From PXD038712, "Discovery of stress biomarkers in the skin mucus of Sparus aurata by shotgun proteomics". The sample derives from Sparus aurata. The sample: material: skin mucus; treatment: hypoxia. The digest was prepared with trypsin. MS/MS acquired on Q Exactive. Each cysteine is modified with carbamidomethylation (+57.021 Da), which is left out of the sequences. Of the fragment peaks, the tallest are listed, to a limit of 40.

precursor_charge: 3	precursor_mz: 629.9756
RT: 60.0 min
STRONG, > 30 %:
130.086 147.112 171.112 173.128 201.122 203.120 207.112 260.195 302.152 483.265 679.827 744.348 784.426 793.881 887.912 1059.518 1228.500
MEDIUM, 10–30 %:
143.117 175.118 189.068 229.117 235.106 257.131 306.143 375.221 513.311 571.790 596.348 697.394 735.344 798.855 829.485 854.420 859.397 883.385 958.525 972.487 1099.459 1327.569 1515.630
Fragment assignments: 130.086: y1-NH3 | 143.117: a2 | 147.112: y1 | 171.112: b2 | 189.068: int. GM | 201.122: int. VE-CO | 229.117: int. VE | 260.195: y2 | 302.152: b3 | 375.221: y3 | 571.790: y10 2+ | 679.827: y12 2+ | 735.344: y13-H2O 2+ | 744.348: y13 2+ | 793.881: y14 2+ | 859.397: y15 2+ | 887.912: y16 2+
Ranking:
1. IGMVETDGQDRPVDDIK (99%)
Mods: none
Formula: C78H130N22O30S
Calculated mass: 1886.9044 Da
Mass error: +0.3 ppm
Matched intensity: 52%
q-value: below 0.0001
Source protein: Peptidyl-prolyl cis-trans isomerase (PPIL1, A0A671XT14)
Position in protein: 142-158
Taxon: Sparus aurata
Observed mass: 1886.905 Da
Order not shown by the fragments: T6-D7, G8-D14